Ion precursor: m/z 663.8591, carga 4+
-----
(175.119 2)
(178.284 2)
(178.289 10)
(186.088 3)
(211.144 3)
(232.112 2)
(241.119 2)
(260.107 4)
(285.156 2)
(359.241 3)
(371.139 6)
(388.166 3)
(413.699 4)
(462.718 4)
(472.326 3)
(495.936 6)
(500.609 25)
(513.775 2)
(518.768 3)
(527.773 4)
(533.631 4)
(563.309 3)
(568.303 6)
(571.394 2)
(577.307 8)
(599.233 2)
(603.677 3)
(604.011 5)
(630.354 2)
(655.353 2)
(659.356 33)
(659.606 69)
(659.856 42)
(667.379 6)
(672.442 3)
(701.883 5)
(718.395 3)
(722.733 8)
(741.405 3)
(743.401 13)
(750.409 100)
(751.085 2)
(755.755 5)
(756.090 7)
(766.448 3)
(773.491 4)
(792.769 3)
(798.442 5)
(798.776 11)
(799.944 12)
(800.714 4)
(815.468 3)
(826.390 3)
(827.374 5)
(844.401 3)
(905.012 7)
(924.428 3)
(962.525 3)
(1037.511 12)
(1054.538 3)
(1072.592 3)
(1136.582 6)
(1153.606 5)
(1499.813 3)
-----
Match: QMQVGGKDPLVPE(+14.02)ENDKTTVIALR [medium]; alternatively QMQVGGKDPLVPEE(+14.02)NDKTTVIALR [very low]
From protein: DNA-directed RNA polymerase subunit omega (rpoZ, P0A802)
Marked peaks, taking the likeliest candidate: y1 at 175.119; y3 at 359.241; y4 at 472.326; y5 at 571.394; y6 at 672.442; y7 at 773.491; y11++ at 630.354; y12++ at 701.883; y13 at 1499.813; y13++ at 750.409; y13+++ at 500.609; y14++ at 799.944; y14+++ at 533.631; y16++ at 905.012; y16+++ at 603.677; y17++ at 962.525; y20+++ at 722.733; y21+++ at 755.755; y22+++ at 798.442; b2 at 260.107; b3 at 388.166; b8 at 844.401; b10 at 1054.538; b10++ at 527.773; b11 at 1153.606; b11++ at 577.307; y13-H2O++ at 741.405; b3-NH3 at 371.139; b8-H2O at 826.390; b8-NH3 at 827.374; b8-H2O++ at 413.699; b9-NH3 at 924.428; b9-NH3++ at 462.718; b10-NH3 at 1037.511; b10-H2O++ at 518.768; b11-NH3 at 1136.582; b11-H2O++ at 568.303; a2 at 232.112; parent-H2O++++ at 659.356; parent-NH3++++ at 659.606; int(PL) at 211.144; int(PE(+14.02)) at 241.119; int(QVG) at 285.156; int(PE(+14.02)END) at 599.233; y16+++ isotope at 604.011; parent-NH3++++ isotope at 659.856; y21+++ isotope at 756.090; y22+++ isotope at 798.776

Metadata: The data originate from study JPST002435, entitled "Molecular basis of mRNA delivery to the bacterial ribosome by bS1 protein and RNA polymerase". The specimen is from Escherichia coli. enzyme=trypsin. Fragmentation was carried out by HCD, with Orbitrap Fusion Lumos as the instrument.